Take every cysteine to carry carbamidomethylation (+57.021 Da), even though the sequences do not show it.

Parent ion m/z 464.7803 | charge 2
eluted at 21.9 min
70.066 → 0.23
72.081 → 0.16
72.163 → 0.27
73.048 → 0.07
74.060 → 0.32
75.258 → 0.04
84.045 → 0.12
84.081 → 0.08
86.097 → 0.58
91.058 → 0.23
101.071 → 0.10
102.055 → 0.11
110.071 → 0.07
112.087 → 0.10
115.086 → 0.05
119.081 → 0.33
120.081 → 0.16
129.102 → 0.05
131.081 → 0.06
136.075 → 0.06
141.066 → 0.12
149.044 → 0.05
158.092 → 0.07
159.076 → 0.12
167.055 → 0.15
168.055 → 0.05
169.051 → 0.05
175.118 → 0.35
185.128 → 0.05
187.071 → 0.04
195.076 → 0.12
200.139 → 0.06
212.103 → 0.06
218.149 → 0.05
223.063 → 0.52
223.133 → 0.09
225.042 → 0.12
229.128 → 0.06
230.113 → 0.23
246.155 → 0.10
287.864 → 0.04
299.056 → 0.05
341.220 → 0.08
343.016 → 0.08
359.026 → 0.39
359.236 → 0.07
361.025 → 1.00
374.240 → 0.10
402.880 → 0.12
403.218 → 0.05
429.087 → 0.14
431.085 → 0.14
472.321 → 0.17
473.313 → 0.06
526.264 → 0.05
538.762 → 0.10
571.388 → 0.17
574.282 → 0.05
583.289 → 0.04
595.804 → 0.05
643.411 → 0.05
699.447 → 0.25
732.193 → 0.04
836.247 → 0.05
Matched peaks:
mz,ion
175.118,y1 +R
246.155,y2 +A
359.236,y3 +I
472.321,y4 +L
571.388,y5 +V
699.447,y6 +Q
230.113,b2 +TQ
158.092,y1-NH3
229.128,y2-NH3
212.103,b2-H2O
74.060,a1
72.081,Imm-V
84.045,Imm-Q-NH3
86.097,Imm-L/I
101.071,Imm-Q
112.087,Imm-R-NH3
Potential peptides:
* TQQVLIAR (99%)
Elemental formula: C40H73N13O12 | Calculated monoisotopic mass: 927.5502 Da | Backbone bonds with an ion: 6 of 7 | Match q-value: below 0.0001 | Protein: RNA polymerase, sigma-54 (Sigma N) factor (rpoN, A0A0K2G9L8) | Location: 473-480 | Order taken from the database: T1-Q2

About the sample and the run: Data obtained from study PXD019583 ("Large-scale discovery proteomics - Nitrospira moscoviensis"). The sample analysed here came from Nitrospira moscoviensis. Sample conditions: run type: fraction series; strain: M-1; genome: NZ_CP011801.1; material: cells; medium: NOB mineral salts medium with nitrite; setting: membrane bioreactor, steady state; extract: soluble protein fraction, high pH reversed-phase fractionated; fraction: high pH fraction 8. The protein sample was treated with trypsin for digestion. The data come from Q Exactive.